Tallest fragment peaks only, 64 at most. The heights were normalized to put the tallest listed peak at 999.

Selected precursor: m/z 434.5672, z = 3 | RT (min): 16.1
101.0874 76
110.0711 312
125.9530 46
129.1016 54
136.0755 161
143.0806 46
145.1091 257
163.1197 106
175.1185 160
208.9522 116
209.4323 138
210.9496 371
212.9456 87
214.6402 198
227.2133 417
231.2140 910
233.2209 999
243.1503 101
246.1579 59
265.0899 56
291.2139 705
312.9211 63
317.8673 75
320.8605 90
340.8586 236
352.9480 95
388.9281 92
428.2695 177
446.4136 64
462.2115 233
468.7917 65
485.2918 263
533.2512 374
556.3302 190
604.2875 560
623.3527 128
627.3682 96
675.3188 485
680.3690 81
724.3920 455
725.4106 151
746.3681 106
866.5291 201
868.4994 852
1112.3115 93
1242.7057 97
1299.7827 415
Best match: (itraq4)-MADAAAAAGHK(itraq4)
How sure: confident
Modifications: an iTRAQ 4-plex tag on the N-terminus and an iTRAQ 4-plex tag on K11
Molecular formula: C49[13C]6H92N16[15N]2O16S
Calculated monoisotopic mass: 1300.6801 Da
Precursor error: -0.3 ppm
Intensity explained: 37%
Bond coverage: 8 of 10
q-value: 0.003
Residues the ladder does not order: M1-D3
Ions assigned:
imm(H)	110.07
cleaved tag	145.11
y(2)(2+)	214.64
y(3)(2+)	243.15
y(1)	291.21
y(2)	428.27
b(3)	462.21
y(3)	485.29
b(4)	533.25
y(4)	556.33
b(5)	604.29
y(5)	627.37
b(6)	675.32
b(7)	746.37

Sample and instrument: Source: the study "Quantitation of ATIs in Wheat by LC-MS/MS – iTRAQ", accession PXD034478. Species listed for the study: Triticum aestivum and Triticum turgidum subsp. durum. The sample: material: wholemeal flour (grain); extract: total extractable protein (50% 1-propanol, Tris-HCl, DTT), tryptic peptides; itraq mix: control cultivar (114, 116) and ATI-silenced line (115, 117). For digestion, trypsin was used. Instrument: Q Exactive HF.